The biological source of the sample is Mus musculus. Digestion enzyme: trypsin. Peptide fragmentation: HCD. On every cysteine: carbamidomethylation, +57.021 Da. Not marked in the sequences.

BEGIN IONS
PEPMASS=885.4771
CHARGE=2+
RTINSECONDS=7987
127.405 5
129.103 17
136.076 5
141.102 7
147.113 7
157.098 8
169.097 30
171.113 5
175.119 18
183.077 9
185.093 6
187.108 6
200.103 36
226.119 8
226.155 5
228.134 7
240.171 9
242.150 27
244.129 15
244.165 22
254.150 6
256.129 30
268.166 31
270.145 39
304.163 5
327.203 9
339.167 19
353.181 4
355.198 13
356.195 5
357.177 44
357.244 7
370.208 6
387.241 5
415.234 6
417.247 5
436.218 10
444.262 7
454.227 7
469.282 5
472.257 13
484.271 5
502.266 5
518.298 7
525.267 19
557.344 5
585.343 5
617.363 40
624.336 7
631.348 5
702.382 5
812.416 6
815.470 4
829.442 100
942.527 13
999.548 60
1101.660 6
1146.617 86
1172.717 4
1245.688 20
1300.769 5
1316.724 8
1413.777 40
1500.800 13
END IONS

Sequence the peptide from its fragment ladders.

Neutral mass 1768.940 Da (precursor m/z 885.4771, 2+).

Start at 19.018 (water plus a proton) and follow the y series from the C-terminus:
y1 175.119: +156.101 = R
y2 304.163: +129.044 = E
y3 417.247: +113.084 = L/I
y4 518.298: +101.051 = T
y5 617.363: +99.065 = V
y7 829.442: +212.079 = tentatively D + P, order unknown
y8 942.527: +113.085 = L/I
y9 999.548: +57.021 = G
y10 1146.617: +147.069 = F
y11 1245.688: +99.071 = V
y12 1316.724: +71.036 = A
y13 1413.777: +97.053 = P
y14 1500.800: +87.023 = S
Last y -> MH+ (whole peptide): 269.15 = a stretch of undetermined residues

Reading the b ions from the N-terminus, with a proton (1.007) as the start:
b ion 270.145: +269.138 = a stretch of undetermined residues
b ion 357.177: +87.032 = S
b ion 454.227: +97.050 = P
b ion 525.267: +71.040 = A
b ion 624.336: +99.069 = V

So far the sequence reads [gap 269.138]SPAVFGL[gap 212.079]VTLER, with masses in place of the unread parts. L = Leu or Ile.

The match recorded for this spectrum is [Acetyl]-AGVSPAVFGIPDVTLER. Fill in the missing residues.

269.138 = [Acetyl]-AGV (calculated 269.138)
212.079 = PD (calculated 212.080)
Peptide mass: 1768.936 Da (calculated).

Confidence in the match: 99%
Explained peaks:
y1 +R 175.119
y2 +E 304.163
y3 +L 417.247
y4 +T 518.298
y5 +V 617.363
y7 +PD 829.442
y8 +I 942.527
y9 +G 999.548
y10 +F 1146.617
y11 +V 1245.688
y12 +A 1316.724
y13 +P 1413.777
y14 +S 1500.800
b3 +[Acetyl]-AGV 270.145
b4 +S 357.177
b5 +P 454.227
b6 +A 525.267
b7 +V 624.336
y7-NH3 812.416
b4-H2O 339.167
b5-H2O 436.218
a3 242.150
internal GV-CO 129.103
internal PA-CO 141.102
internal GV 157.098
internal PA 169.097
internal AV 171.113
internal SP 185.093
internal VS 187.108
internal GVS-H2O 226.119
internal GVS 244.129
internal SPA 256.129
internal PAV 268.166
internal VSPA 355.198
internal PAVF 415.234
internal PAVFG 472.257
internal PAVFGI 585.343